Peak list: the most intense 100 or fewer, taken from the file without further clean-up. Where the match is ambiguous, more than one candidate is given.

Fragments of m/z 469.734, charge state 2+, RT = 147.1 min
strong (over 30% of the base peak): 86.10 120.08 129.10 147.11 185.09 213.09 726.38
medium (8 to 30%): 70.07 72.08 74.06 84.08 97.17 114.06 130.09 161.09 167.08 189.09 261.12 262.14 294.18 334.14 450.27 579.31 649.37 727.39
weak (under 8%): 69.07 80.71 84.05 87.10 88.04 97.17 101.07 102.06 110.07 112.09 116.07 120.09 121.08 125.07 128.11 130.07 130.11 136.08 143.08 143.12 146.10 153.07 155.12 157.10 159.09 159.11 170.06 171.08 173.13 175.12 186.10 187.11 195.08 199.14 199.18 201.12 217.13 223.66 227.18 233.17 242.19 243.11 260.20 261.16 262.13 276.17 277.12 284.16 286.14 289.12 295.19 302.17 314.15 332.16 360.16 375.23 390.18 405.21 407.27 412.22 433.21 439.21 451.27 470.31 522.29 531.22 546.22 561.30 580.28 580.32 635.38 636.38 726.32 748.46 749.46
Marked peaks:
  147.11 y1
  294.18 y2
  450.27 y4
  579.31 y5
  726.38 y6
  213.09 b2
  360.16 b3
  546.22 b5
  129.10 y1-H2O
  130.09 y1-NH3
  276.17 y2-H2O
  561.30 y5-H2O
  195.08 b2-H2O
  114.06 a1
  185.09 a2
  332.16 a3
  157.10 GV internal
  277.12 FE internal
  286.14 EGV internal
  334.14 FEG internal
  433.21 FEGV internal
  72.08 imm. V
  84.05 imm. E-H2O
  84.08 imm. K-NH3
  88.04 imm. D
  102.06 imm. E
  120.08 imm. F
  121.08 imm. F iso1
  130.11 y1-H2O iso1
  186.10 a2 iso1
  295.19 y2 iso1
  451.27 y4 iso1
  580.32 y5 iso1
  727.39 y6 iso1
Candidates:
1. [Delta:H(2)C(2)]-DAFEGVFK 80%
Measured neutral mass: 937.453 Da

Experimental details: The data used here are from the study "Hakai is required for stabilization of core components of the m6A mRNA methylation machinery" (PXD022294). Taxonomy: Drosophila melanogaster. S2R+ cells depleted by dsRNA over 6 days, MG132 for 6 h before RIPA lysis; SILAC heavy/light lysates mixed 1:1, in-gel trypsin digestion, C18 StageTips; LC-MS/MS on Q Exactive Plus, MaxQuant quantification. The sample: strain: S2R+; material: cells; genotype: control knockdown (lacZ dsRNA). The digestion used trypsin. The instrument in this experiment was Q Exactive Plus; ions were fragmented by HCD.